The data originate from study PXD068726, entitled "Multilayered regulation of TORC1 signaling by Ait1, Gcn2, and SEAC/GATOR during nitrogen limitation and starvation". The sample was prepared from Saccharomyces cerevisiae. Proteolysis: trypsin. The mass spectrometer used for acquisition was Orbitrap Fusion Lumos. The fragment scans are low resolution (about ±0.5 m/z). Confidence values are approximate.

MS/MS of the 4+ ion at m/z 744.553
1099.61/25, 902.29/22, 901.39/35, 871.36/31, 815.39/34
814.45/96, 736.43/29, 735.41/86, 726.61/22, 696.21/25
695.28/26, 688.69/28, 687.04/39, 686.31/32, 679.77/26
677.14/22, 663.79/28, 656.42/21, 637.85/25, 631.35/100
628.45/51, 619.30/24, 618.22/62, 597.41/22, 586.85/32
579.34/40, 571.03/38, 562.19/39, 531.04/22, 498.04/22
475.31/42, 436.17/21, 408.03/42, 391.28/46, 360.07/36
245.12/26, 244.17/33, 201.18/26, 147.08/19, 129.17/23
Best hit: ESVHNHS(+79.97)DGDDVDIPM(+15.99)DDSPVNEEAR (confidence 50%) / ES(+79.97)VHNHSDGDDVDIPM(+15.99)DDSPVNEEAR (confidence 35%) / ESVHNHSDGDDVDIPM(+15.99)DDS(+79.97)PVNEEAR (confidence 5%)
From protein: Serine/arginine (SR)-type shuttling mRNA binding protein HRB1 (HRB1, P38922)
Location: 337-362
Precursor neutral mass: 2974.183 Da
Fragment assignments, taking the likeliest candidate:
1099.61/25 <unassigned>, 902.29/22 <y8 isotope>, 901.39/35 <y8>, 871.36/31 <b7>, 815.39/34 <y7 isotope>
814.45/96 <y7>, 736.43/29 <unassigned>, 735.41/86 <b13-H2O++>, 726.61/22 <unassigned>, 696.21/25 <unassigned>
695.28/26 <b13-H3PO4++>, 688.69/28 <y12++ or b19-H3PO4+++>, 687.04/39 <b12++>, 686.31/32 <unassigned>, 679.77/26 <unassigned>
677.14/22 <unassigned>, 663.79/28 <unassigned>, 656.42/21 <unassigned>, 637.85/25 <unassigned>, 631.35/100 <unassigned>
628.45/51 <unassigned>, 619.30/24 <y5 isotope>, 618.22/62 <y5>, 597.41/22 <unassigned>, 586.85/32 <unassigned>
579.34/40 <unassigned>, 571.03/38 <unassigned>, 562.19/39 <unassigned>, 531.04/22 <b10-H3PO4++>, 498.04/22 <unassigned>
475.31/42 <unassigned>, 436.17/21 <b7++>, 408.03/42 <y7++>, 391.28/46 <unassigned>, 360.07/36 <unassigned>
245.12/26 <unassigned>, 244.17/33 <unassigned>, 201.18/26 <unassigned>, 147.08/19 <unassigned>, 129.17/23 <unassigned>